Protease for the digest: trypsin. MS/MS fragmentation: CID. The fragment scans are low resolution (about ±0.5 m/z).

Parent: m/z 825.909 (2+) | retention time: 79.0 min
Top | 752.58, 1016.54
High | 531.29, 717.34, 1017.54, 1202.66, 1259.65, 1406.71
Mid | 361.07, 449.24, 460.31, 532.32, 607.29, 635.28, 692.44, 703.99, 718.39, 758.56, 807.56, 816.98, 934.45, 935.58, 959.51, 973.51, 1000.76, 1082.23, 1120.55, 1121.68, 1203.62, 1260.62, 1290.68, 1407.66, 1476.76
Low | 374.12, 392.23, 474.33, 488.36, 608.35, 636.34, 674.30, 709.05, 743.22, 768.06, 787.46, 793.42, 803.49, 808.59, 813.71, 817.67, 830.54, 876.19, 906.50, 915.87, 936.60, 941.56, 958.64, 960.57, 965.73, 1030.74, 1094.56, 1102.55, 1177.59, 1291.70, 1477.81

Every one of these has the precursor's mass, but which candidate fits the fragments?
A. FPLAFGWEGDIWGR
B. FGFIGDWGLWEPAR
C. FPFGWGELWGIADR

C (FPFGWGELWGIADR). In terms of matched b and y ions, the counts are 6 for A, 2 for B and 21 for C.

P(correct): 0.99
Fragment assignments:
- 361.07: y3
- 474.33: y4
- 531.29: y5
- 717.34: y6
- 830.54: y7
- 959.51: y8
- 1016.54: y9
- 1202.66: y10
- 1259.65: y11
- 1406.71: y12
- 703.99: y12 2+
- 752.58: y13 2+
- 392.23: b3
- 449.24: b4
- 635.28: b5
- 692.44: b6
- 934.45: b8
- 1120.55: b9
- 1177.59: b10
- 1290.68: b11
- 1476.76: b13
- 941.56: y8-H2O
- 374.12: b3-H2O
- 674.30: b6-H2O
- 803.49: b7-H2O
- 1102.55: b9-H2O
- 607.29: a5
- 793.42: a7
- 906.50: a8
- 816.98: precursor-H2O 2+
- 532.32: y5 M+1
- 636.34: b5 M+1
- 718.39: y6 M+1
- 935.58: b8 M+1
- 960.57: y8 M+1
- 1017.54: y9 M+1
- 1121.68: b9 M+1
- 1203.62: y10 M+1
- 1260.62: y11 M+1
- 1291.70: b11 M+1
- 1407.66: y12 M+1
- 1477.81: b13 M+1